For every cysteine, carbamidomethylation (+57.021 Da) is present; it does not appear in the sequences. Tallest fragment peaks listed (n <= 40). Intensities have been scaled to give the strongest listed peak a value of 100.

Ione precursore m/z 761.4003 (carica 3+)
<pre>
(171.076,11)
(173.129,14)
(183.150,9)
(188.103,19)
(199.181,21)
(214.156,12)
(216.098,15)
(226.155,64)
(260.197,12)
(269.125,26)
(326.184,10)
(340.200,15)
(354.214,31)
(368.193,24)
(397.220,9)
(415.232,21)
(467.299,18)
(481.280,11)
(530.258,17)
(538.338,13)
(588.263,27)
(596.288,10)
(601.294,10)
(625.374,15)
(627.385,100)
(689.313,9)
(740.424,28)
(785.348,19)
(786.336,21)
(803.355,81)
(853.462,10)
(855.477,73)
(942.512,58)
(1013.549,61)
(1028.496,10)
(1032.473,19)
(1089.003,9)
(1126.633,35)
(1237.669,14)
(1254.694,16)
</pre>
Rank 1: NTKADASDPKQIASPMPGNVLK
ID confidence: 0.99
Mods: none | Error: +2.4 ppm | Cleavages seen: 12 of 21 | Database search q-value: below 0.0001 | Protein match: pyruvate carboxylase (BN1205_032410, V4YQK1) | Species: Toxoplasma gondii | Order not shown by the fragments: N1-T2, K3-A4, S7-D8, P9-K10, P15-M16, P17-V20, L21-K22
Marked peaks:
<pre>
(171.076,11) unassigned
(173.129,14) unassigned
(183.150,9) unassigned
(188.103,19) a2
(199.181,21) unassigned
(214.156,12) unassigned
(216.098,15) b2
(226.155,64) int. PK
(260.197,12) y2
(269.125,26) int. PGN
(326.184,10) b3-H2O
(340.200,15) unassigned
(354.214,31) int. PKQ
(368.193,24) int. PGNV
(397.220,9) b4-H2O
(415.232,21) b4
(467.299,18) int. PKQI
(481.280,11) int. PGNVL
(530.258,17) b5
(538.338,13) int. PKQIA
(588.263,27) unassigned
(596.288,10) int. PMPGNV
(601.294,10) b6
(625.374,15) unassigned
(627.385,100) y6
(689.313,9) unassigned
(740.424,28) y14^2+
(785.348,19) b8-H2O
(786.336,21) b8-NH3
(803.355,81) b8
(853.462,10) unassigned
(855.477,73) y8
(942.512,58) y9
(1013.549,61) y10
(1028.496,10) b10
(1032.473,19) unassigned
(1089.003,9) unassigned
(1126.633,35) y11
(1237.669,14) y12-NH3
(1254.694,16) y12
</pre>

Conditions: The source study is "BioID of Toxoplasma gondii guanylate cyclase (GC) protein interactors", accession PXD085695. The sample analysed here came from Toxoplasma gondii RH. Sample conditions: strain: RH; material: tachyzoites (purified from human foreskin fibroblasts); treatment: biotin 160 µM; time: 18 h; medium: D10 medium on human foreskin fibroblasts; extract: streptavidin pull-down of biotinylated proteins, on-bead trypsin digest. Digestion protease: trypsin. Source instrument: Q Exactive.